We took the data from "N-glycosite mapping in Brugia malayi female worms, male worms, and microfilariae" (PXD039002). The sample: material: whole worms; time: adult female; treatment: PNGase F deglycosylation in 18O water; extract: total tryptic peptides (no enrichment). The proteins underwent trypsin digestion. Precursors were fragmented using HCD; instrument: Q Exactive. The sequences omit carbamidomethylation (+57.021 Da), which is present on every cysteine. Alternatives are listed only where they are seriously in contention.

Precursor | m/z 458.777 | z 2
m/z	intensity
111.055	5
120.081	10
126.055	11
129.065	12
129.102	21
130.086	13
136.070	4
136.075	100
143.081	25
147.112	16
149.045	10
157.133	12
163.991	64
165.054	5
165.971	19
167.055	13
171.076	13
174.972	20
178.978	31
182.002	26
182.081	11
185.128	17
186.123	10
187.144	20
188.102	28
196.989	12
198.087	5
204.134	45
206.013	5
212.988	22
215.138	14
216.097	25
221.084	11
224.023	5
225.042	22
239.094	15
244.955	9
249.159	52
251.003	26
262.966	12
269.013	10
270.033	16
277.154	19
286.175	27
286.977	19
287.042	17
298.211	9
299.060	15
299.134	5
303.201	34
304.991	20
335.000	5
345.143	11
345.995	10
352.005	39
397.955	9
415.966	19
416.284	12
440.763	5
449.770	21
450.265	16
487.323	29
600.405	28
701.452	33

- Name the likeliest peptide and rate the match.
  NTTIAIVGK (prob. 99%)

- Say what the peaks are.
  - 147.112: y1
- 204.134: y2
- 303.201: y3
- 416.284: y4
- 487.323: y5
- 600.405: y6
- 701.452: y7
- 216.097: b2
- 129.102: y1-H2O
- 130.086: y1-NH3
- 186.123: y2-H2O
- 286.175: y3-NH3
- 198.087: b2-H2O
- 299.134: b3-H2O
- 188.102: a2
- 449.770: parent-H2O^2
- 450.265: parent-NH3^2
- 298.211: internal-IAI

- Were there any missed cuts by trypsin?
  Missed sites: 0.

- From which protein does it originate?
  Proteasome subunit alpha type (bma-pas-6, A0A0K0J8C5), residues 209 to 217 (shared; other genes: 1).